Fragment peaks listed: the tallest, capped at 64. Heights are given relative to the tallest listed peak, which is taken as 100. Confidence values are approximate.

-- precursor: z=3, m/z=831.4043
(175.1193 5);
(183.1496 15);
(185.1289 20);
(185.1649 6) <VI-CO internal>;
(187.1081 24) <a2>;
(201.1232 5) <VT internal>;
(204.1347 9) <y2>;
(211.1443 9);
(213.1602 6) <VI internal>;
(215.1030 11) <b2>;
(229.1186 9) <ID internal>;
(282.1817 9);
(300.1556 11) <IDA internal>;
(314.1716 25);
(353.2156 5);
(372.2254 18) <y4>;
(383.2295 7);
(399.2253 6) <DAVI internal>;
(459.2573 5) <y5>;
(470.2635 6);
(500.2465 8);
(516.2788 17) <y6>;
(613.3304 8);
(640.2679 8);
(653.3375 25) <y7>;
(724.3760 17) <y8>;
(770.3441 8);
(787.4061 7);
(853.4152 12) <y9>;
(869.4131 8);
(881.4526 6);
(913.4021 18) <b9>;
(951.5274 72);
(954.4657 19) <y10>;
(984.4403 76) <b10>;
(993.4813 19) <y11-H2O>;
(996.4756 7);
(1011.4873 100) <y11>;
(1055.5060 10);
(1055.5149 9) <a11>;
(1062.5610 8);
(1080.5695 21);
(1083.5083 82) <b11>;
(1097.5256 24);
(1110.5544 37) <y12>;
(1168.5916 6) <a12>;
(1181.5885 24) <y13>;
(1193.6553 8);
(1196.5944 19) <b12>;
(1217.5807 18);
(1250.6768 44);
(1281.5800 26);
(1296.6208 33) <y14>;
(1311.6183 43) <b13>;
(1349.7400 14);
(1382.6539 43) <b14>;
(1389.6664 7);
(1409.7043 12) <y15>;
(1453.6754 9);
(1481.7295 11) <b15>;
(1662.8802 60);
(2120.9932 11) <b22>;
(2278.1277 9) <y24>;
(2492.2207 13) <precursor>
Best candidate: DVTDGRGPDAVIDAVGTEAHGSPAGK (confidence 0.99)
PTMs: none
Elemental formula: C103H166N32O40
Theoretical neutral mass: 2491.1939 Da
Mass error: -1.1 ppm
Share of listed intensity explained: 61%
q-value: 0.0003
Source protein: Formaldehyde dismutase (fdm1, A0ABY3YVS7)
Residues: 244-269
Species: Streptomyces rimosus
Neutral mass: 2491.191 Da
Residues the ladder does not order: D1-V2, T3-D9, P23-A24, G25-K26

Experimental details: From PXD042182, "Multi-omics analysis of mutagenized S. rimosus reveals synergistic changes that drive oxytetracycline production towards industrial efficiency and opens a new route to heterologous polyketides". Organism: Streptomyces rimosus subsp. rimosus. Sample details: material: cells. Digestion protease: trypsin. MS/MS acquired on Q Exactive HF. Processing: isotope clusters collapsed and converted to charge 1; other peaks left as measured.